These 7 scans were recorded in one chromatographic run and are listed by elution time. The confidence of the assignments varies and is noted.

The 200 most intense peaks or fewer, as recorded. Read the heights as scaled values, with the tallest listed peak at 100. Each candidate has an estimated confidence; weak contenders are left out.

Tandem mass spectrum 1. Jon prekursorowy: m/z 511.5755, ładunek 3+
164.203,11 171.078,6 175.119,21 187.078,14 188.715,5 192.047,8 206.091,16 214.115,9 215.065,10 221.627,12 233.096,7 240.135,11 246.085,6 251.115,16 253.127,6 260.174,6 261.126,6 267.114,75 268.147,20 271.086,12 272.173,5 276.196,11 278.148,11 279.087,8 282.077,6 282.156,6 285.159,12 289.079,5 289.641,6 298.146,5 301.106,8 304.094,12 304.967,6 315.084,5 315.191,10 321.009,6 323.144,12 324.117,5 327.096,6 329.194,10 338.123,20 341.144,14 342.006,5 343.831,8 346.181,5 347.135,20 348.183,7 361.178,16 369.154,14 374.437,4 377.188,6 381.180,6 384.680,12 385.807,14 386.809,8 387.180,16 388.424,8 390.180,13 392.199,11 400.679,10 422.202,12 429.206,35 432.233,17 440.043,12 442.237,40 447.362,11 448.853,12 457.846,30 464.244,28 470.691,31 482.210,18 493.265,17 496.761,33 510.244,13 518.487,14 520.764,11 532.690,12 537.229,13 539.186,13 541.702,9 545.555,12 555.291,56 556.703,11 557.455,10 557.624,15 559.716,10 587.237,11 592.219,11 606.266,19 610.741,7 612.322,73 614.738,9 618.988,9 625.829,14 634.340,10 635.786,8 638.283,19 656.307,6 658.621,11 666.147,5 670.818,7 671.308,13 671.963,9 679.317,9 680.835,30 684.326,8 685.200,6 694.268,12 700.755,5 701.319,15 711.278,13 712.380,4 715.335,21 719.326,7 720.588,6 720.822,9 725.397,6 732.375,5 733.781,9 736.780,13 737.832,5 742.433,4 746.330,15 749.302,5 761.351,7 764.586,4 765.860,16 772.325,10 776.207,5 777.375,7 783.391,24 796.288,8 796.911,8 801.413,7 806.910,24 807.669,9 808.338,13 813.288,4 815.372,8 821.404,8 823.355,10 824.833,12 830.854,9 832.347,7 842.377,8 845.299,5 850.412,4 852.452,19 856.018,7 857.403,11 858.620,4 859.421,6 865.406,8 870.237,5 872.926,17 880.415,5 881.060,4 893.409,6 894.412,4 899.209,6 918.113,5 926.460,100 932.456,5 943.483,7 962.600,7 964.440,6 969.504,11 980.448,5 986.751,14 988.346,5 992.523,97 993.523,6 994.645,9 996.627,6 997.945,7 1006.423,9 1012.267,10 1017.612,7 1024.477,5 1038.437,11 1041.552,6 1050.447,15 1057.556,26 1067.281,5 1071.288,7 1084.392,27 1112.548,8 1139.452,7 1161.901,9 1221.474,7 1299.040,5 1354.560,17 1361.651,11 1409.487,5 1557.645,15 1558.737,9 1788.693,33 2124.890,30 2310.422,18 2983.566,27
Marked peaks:
| m/z | ion |
|---|---|
| 175.119 | y1 |
| 272.173 | y2 |
| 329.194 | y3 |
| 442.237 | y4 |
| 221.627 | y4^2 |
| 555.291 | y5 |
| 278.148 | y5^2 |
| 612.322 | y6 |
| 725.397 | y7 |
| 992.523 | y10 |
| 496.761 | y10^2 |
| 680.835 | y14^2 |
| 711.278 | b8 |
| 808.338 | b9 |
| 298.146 | y6-NH3^2 |
| 1112.548 | y11-NH3 |
| 347.135 | b8-H2O^2 |
| 537.229 | b12-H2O^2 |
| 341.144 | internal GP[+15.9949]P[+15.9949]G |
| 369.154 | internal SSGH |
| 381.180 | internal P[+15.9949]P[+15.9949]GP |
| 993.523 | y10 13C |
ID: DGSSGHP[+15.9949]GPIGP[+15.9949]P[+15.9949]GPR (confidence 0.70)

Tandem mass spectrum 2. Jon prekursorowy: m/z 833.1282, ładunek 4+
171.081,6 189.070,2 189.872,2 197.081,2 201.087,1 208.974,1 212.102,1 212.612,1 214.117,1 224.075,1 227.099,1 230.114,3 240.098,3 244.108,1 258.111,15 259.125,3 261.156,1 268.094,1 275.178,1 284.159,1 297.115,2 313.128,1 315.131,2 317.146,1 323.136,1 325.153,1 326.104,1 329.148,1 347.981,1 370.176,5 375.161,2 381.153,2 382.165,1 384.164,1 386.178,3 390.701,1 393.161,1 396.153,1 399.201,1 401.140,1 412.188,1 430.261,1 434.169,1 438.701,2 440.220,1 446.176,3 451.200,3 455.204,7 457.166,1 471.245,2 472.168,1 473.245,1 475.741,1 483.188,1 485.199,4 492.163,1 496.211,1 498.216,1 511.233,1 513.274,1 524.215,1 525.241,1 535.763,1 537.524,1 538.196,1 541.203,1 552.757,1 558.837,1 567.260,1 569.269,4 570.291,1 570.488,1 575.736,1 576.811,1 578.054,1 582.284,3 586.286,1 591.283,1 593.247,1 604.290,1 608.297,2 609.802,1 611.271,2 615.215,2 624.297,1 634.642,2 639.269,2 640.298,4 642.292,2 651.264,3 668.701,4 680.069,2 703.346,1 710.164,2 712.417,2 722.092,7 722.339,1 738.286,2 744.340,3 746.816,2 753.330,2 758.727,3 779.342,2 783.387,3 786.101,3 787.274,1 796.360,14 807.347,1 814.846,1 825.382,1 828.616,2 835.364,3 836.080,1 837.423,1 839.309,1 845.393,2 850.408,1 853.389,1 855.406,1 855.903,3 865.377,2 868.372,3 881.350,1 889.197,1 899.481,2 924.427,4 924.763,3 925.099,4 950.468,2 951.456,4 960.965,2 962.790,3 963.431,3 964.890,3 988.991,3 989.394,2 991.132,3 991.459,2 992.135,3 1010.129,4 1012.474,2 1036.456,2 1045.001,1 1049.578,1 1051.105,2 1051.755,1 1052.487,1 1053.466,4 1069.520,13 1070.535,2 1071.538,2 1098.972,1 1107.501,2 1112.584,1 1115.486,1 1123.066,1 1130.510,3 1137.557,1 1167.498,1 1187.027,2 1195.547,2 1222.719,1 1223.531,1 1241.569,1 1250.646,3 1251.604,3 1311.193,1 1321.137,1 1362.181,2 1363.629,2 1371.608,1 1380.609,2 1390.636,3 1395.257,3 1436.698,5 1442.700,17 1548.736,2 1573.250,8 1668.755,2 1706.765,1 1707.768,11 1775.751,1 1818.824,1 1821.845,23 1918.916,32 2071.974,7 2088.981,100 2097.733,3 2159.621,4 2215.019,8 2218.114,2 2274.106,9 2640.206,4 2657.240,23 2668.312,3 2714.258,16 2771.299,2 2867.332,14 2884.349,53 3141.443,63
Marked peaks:
| m/z | ion |
|---|---|
| 513.274 | y5 |
| 390.701 | y8^2 |
| 837.423 | y9 |
| 950.468 | y10 |
| 475.741 | y10^2 |
| 1250.646 | y13 |
| 1436.698 | y15 |
| 1821.845 | y19 |
| 1918.916 | y20 |
| 640.298 | y20^3 |
| 2088.981 | y22 |
| 1045.001 | y22^2 |
| 2274.106 | y24 |
| 1137.557 | y24^2 |
| 2657.240 | y28 |
| 2714.258 | y29 |
| 2771.299 | y30 |
| 924.427 | y30^3 |
| 2884.349 | y31 |
| 1442.700 | y31^2 |
| 991.132 | y32^3 |
| 1010.129 | y33^3 |
| 3141.443 | y34 |
| 189.070 | b2 |
| 446.176 | b5 |
| 1380.609 | b30^2 |
| 1052.487 | b35^3 |
| 399.201 | y4-NH3 |
| 951.456 | y20-NH3^2 |
| 2071.974 | y22-NH3 |
| 2640.206 | y28-NH3 |
| 2867.332 | y31-NH3 |
| 541.203 | b6-H2O |
| 1223.531 | b14-H2O |
| 1371.608 | b30-H2O^2 |
| 828.616 | p-H2O^4 |
| 201.087 | internal SP[+15.9949] |
| 240.098 | internal P[+15.9949]GS-H2O |
| 258.111 | internal P[+15.9949]GS |
| 315.131 | internal QGE |
| 325.153 | internal P[+15.9949]GGP |
| 412.188 | internal P[+15.9949]GPSG |
| 485.199 | internal P[+15.9949]GSP[+15.9949]GG |
| 569.269 | internal PGNDGK |
| 924.763 | y30^3 13C |
| 925.099 | y30^3 13C2 |
| 991.459 | y32^3 13C |
ID: GMP[+15.9949]GSP[+15.9949]GGPGNDGKP[+15.9949]GPP[+15.9949]GSQGESGRP[+15.9949]GPP[+15.9949]GPSGPR (confidence 0.30)

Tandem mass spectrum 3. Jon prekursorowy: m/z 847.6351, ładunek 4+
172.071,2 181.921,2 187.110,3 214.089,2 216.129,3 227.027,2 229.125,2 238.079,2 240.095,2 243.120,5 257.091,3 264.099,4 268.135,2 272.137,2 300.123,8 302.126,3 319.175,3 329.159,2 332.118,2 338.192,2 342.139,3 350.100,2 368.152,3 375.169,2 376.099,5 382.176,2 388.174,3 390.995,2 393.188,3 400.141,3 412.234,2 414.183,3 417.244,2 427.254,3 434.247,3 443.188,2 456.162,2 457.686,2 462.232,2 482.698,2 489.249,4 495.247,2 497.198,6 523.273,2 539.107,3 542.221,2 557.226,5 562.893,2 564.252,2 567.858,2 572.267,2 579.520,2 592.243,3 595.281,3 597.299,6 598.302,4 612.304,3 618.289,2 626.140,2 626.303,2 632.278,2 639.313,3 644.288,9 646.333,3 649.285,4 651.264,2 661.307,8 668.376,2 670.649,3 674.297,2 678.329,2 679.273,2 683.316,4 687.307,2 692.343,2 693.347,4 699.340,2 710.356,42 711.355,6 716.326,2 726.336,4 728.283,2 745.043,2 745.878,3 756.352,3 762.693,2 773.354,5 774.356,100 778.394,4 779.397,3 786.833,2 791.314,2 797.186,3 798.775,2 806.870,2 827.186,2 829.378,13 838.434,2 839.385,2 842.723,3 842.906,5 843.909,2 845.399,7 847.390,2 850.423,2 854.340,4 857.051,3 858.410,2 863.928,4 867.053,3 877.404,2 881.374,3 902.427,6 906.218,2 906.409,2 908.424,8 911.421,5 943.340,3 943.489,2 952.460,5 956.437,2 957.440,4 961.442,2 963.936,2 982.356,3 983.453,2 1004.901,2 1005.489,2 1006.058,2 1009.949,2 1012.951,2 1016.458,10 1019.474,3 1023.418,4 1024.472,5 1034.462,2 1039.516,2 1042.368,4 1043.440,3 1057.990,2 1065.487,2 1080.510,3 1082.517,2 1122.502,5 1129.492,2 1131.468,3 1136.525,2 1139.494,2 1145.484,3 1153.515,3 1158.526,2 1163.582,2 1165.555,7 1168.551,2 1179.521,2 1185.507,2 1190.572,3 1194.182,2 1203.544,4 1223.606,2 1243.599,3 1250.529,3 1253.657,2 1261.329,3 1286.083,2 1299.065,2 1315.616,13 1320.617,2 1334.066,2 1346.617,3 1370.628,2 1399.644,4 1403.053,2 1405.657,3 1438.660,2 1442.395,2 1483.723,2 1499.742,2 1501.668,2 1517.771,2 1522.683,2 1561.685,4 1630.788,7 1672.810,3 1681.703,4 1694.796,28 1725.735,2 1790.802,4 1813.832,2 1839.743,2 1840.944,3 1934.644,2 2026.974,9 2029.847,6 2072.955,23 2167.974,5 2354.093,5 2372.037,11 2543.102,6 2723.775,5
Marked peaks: no assignments
ID: no reliable match

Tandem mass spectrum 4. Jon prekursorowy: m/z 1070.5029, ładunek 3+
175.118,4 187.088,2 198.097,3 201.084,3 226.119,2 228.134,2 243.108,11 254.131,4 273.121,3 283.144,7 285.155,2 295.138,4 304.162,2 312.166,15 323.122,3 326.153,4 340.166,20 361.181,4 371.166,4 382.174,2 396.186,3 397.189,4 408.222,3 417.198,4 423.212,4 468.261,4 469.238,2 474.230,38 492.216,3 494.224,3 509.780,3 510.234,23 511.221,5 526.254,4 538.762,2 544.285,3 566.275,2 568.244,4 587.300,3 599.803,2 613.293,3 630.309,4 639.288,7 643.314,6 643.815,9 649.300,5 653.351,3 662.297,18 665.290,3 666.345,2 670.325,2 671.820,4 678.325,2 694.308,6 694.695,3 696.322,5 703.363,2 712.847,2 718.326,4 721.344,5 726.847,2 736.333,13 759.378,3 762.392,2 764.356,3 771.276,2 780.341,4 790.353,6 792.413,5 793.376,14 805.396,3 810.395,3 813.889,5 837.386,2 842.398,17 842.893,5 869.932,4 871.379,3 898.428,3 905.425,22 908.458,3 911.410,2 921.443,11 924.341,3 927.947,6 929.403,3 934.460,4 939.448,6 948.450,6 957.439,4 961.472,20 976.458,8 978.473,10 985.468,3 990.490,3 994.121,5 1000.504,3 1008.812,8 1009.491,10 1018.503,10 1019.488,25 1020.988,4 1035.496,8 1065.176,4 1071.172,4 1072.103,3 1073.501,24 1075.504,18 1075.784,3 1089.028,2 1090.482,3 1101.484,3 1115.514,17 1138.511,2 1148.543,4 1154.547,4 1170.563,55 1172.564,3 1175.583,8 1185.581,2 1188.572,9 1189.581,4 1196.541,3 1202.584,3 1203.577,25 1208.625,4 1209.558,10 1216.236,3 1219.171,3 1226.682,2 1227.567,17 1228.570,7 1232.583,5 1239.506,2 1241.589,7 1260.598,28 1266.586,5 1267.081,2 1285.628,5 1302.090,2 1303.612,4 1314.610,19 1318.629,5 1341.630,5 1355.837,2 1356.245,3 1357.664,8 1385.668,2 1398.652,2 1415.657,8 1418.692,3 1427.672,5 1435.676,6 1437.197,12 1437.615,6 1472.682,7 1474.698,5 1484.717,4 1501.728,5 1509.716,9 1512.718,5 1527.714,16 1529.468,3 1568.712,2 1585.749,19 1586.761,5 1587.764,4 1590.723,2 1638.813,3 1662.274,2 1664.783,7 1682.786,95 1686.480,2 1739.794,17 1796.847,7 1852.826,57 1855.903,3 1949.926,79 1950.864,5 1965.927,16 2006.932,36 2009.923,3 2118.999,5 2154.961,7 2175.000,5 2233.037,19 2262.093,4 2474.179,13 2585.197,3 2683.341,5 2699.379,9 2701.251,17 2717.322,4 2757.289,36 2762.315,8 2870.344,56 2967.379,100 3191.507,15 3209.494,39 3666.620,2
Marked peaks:
| m/z | ion |
|---|---|
| 175.118 | y1 |
| 304.162 | y2 |
| 361.181 | y3 |
| 474.230 | y4 |
| 662.297 | y6 |
| 790.353 | y7 |
| 1073.501 | y10 |
| 1170.563 | y11 |
| 1227.567 | y12 |
| 1314.610 | y13 |
| 1415.657 | y14 |
| 1472.682 | y15 |
| 1585.749 | y16 |
| 793.376 | y16^2 |
| 1682.786 | y17 |
| 1739.794 | y18 |
| 1852.826 | y19 |
| 1949.926 | y20 |
| 2006.932 | y21 |
| 2175.000 | y23 |
| 2474.179 | y27 |
| 1302.090 | y28^2 |
| 2757.289 | y30 |
| 2870.344 | y31 |
| 1435.676 | y31^2 |
| 2967.379 | y32 |
| 1512.718 | y33^2 |
| 1008.812 | y33^3 |
| 243.108 | b4 |
| 340.166 | b5 |
| 510.234 | b7 |
| 736.333 | b9 |
| 978.473 | b12 |
| 1035.496 | b13 |
| 1203.577 | b15 |
| 1260.598 | b16 |
| 1357.664 | b17 |
| 1527.714 | b19 |
| 764.356 | b19^2 |
| 948.450 | b23^2 |
| 1209.558 | y12-H2O |
| 649.300 | y13-NH3^2 |
| 1398.652 | y14-NH3 |
| 1568.712 | y16-NH3 |
| 1664.783 | y17-H2O |
| 2585.197 | y28-H2O |
| 1341.630 | y29-H2O^2 |
| 492.216 | b7-H2O |
| 718.326 | b9-H2O |
| 1115.514 | b14-NH3 |
| 1185.581 | b15-H2O |
| 670.325 | b17-H2O^2 |
| 726.847 | b18-H2O^2 |
| 1509.716 | b19-H2O |
| 939.448 | b23-H2O^2 |
| 1965.927 | b24-NH3 |
| 2118.999 | b26-H2O |
| 2233.037 | b27-NH3 |
| 312.166 | a5 |
| 1175.583 | a15 |
| 3209.494 | p |
| 226.119 | internal AGP |
| 469.238 | internal PEGGK |
| 494.224 | internal PP[+15.9949]GPE |
| 1228.570 | y12 13C |
| 1586.761 | y16 13C |
| 1587.764 | y16 13C2 |
ID: GGAGPP[+15.9949]GPEGGKGPAGPP[+15.9949]GPP[+15.9949]GTSGPP[+15.9949]GLQGMP[+15.9949]GER (confidence 0.70)

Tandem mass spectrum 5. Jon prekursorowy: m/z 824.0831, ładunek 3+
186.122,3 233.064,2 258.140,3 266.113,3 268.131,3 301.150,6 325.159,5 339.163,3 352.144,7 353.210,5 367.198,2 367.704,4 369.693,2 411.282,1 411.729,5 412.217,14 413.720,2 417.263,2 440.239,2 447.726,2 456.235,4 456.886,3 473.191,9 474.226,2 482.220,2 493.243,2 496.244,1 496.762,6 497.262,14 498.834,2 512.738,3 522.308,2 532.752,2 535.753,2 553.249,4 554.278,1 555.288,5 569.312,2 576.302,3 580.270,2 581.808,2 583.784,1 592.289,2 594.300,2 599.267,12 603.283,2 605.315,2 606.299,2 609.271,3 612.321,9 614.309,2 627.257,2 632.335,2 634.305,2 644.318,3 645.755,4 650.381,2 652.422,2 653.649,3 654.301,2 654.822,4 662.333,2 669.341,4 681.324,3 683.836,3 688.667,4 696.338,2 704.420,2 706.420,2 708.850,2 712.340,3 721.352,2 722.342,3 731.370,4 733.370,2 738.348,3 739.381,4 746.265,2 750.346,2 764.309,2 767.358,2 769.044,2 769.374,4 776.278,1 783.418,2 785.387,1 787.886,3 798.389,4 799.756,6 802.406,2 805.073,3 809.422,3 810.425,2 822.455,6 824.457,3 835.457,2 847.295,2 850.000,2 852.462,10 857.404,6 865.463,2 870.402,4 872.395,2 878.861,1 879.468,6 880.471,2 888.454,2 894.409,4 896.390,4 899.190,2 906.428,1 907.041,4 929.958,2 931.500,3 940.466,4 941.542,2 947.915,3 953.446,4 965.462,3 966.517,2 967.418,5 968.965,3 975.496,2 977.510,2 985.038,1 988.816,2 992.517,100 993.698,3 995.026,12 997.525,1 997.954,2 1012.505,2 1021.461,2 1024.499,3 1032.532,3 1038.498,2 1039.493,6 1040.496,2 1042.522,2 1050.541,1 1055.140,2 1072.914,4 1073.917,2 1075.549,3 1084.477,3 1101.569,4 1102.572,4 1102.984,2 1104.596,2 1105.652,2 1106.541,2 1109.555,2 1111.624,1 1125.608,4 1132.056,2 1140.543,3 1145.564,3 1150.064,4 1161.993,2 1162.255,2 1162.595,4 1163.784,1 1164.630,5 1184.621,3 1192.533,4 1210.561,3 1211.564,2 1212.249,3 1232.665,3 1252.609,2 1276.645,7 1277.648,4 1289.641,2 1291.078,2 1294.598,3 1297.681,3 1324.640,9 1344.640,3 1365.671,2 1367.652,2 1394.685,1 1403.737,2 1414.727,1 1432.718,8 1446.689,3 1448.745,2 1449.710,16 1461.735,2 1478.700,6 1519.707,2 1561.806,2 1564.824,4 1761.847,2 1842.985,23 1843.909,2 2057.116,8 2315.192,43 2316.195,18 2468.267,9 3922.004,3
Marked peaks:
| m/z | ion |
|---|---|
| 555.288 | y5 |
| 612.321 | y6 |
| 822.455 | y8 |
| 411.729 | y8^2 |
| 879.468 | y9 |
| 440.239 | y9^2 |
| 992.517 | y10 |
| 496.762 | y10^2 |
| 581.808 | y12^2 |
| 1276.645 | y13 |
| 1561.806 | y16 |
| 805.073 | y26^3 |
| 268.131 | b3 |
| 512.738 | b12^2 |
| 654.822 | b15^2 |
| 1478.700 | b17 |
| 929.958 | b21^2 |
| 975.496 | y10-NH3 |
| 865.463 | y18-NH3^2 |
| 1150.064 | y25-NH3^2 |
| 609.271 | b8-H2O |
| 787.886 | b18-NH3^2 |
| 301.150 | internal GKD |
| 880.471 | y9 13C |
| 1277.648 | y13 13C |
ID: GPP[+15.9949]GSAGSPGKDGLNGLP[+15.9949]GPIGP[+15.9949]P[+15.9949]GPR (confidence 0.15); else GPP[+15.9949]GSAGSPGKDGLNGLP[+15.9949]GPIGPP[+15.9949]GP[+15.9949]R (confidence 0.15)
Too few site-determining ions to place the modification firmly.

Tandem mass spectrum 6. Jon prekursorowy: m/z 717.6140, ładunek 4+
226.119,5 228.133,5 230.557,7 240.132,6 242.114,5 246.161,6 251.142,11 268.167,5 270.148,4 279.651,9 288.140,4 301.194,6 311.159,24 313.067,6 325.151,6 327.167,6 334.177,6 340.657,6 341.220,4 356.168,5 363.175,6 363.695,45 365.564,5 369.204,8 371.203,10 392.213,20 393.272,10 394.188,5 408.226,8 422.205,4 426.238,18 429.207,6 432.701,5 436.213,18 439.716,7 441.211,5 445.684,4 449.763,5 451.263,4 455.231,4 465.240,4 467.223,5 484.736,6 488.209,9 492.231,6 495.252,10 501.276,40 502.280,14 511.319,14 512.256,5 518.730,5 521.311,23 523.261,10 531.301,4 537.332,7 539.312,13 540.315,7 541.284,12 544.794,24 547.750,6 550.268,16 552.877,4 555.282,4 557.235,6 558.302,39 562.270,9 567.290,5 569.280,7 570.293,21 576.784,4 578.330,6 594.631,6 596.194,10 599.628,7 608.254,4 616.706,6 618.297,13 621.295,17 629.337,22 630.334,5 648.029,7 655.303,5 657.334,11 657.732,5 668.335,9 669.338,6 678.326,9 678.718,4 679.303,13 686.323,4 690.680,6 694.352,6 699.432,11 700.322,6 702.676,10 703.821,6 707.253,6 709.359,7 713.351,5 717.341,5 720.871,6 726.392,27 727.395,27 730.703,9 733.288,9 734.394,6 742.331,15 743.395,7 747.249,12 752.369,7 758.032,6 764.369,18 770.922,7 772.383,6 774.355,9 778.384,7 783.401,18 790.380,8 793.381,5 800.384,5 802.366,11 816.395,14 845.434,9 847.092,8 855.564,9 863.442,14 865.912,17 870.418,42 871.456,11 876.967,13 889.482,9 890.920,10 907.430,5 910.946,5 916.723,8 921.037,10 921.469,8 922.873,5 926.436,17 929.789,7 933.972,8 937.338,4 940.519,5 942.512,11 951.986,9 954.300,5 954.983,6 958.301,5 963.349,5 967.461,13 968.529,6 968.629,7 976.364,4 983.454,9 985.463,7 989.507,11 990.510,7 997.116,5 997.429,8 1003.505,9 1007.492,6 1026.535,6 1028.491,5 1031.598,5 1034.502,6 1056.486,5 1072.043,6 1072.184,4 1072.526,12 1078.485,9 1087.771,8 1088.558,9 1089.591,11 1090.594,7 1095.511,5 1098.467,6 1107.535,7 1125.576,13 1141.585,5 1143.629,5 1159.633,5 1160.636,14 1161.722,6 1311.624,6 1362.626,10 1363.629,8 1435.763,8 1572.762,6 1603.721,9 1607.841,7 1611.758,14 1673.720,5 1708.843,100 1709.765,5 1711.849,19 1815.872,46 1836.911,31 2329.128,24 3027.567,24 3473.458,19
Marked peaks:
| m/z | ion |
|---|---|
| 246.161 | y2 |
| 501.276 | y5 |
| 251.142 | y5^2 |
| 558.302 | y6 |
| 279.651 | y6^2 |
| 629.337 | y7 |
| 726.392 | y8 |
| 363.695 | y8^2 |
| 783.401 | y9 |
| 392.213 | y9^2 |
| 1125.576 | y13 |
| 1311.624 | y15 |
| 1611.758 | y18 |
| 1708.843 | y19 |
| 1836.911 | y21 |
| 758.032 | y26^3 |
| 2329.128 | y27 |
| 847.092 | y29^3 |
| 426.238 | b5 |
| 539.312 | b6 |
| 1088.558 | b13 |
| 1159.633 | b14 |
| 541.284 | y6-NH3 |
| 709.359 | y8-NH3 |
| 1007.492 | y12-NH3 |
| 1107.535 | y13-H2O |
| 408.226 | b5-H2O |
| 521.311 | b6-H2O |
| 578.330 | b7-H2O |
| 942.512 | b11-H2O |
| 1141.585 | b14-H2O |
| 863.442 | b20-NH3^2 |
| 1034.502 | b24-NH3^2 |
| 713.351 | p-NH3^4 |
| 226.119 | internal GPA |
| 242.114 | internal GPS |
| 268.167 | internal GPI |
| 325.151 | internal GPP[+15.9949]G |
| 327.167 | internal AGPT |
| 467.223 | internal P[+15.9949]GPAGA |
| 502.280 | y5 13C |
| 540.315 | b6 13C |
ID: GLTGPIGPP[+15.9949]GPAGAPGDKGETGPSGPAGPTGAR (confidence 0.35)

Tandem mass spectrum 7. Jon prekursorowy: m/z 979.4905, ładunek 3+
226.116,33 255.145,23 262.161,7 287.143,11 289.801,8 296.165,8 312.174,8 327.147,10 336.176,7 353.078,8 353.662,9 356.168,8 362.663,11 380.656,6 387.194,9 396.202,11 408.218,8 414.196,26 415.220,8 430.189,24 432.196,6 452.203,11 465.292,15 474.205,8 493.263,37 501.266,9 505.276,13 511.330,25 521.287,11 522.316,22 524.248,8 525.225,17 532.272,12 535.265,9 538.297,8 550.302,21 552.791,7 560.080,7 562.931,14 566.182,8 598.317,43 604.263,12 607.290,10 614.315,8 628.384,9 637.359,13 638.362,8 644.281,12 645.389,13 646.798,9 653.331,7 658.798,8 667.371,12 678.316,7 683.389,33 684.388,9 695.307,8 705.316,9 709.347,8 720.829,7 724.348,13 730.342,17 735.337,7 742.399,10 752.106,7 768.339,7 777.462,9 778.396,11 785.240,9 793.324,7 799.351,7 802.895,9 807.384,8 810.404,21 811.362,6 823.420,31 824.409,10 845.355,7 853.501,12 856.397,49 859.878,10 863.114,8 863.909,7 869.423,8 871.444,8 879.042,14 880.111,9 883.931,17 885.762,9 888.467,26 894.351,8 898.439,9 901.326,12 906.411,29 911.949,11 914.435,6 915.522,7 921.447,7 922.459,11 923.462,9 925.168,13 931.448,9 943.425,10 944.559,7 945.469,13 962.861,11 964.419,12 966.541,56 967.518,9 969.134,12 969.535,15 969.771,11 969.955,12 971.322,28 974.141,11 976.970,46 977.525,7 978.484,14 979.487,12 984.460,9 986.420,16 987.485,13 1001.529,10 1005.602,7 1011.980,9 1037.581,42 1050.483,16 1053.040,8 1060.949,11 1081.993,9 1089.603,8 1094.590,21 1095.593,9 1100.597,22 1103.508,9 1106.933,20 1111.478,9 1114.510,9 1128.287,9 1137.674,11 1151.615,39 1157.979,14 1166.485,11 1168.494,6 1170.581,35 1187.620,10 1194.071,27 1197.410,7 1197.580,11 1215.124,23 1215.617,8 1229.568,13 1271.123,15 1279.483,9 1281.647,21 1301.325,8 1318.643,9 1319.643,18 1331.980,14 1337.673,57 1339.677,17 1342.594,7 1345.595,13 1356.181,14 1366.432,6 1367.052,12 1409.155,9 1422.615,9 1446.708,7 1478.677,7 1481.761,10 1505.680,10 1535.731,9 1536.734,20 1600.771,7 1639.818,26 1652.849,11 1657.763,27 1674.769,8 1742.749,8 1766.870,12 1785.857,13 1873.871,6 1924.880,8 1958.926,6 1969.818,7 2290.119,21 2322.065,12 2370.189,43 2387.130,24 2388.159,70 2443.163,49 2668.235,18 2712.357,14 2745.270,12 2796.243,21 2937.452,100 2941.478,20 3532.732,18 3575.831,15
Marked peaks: no assignments
ID: no reliable match

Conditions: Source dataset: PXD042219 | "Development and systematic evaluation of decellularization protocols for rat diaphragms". The sample was prepared from Rattus norvegicus. The study compares decellularization protocols for rat diaphragms using 1% or 0.1% sodium dodecyl sulfate or 4% sodium deoxycholate, applied by orbital shaking or retrograde perfusion through the vena cava. Decellularized matrices were assessed by DNA quantification, biomechanics, histology, electron microscopy and proteomics. The enzyme used for digestion was trypsin. Spectra from impact II.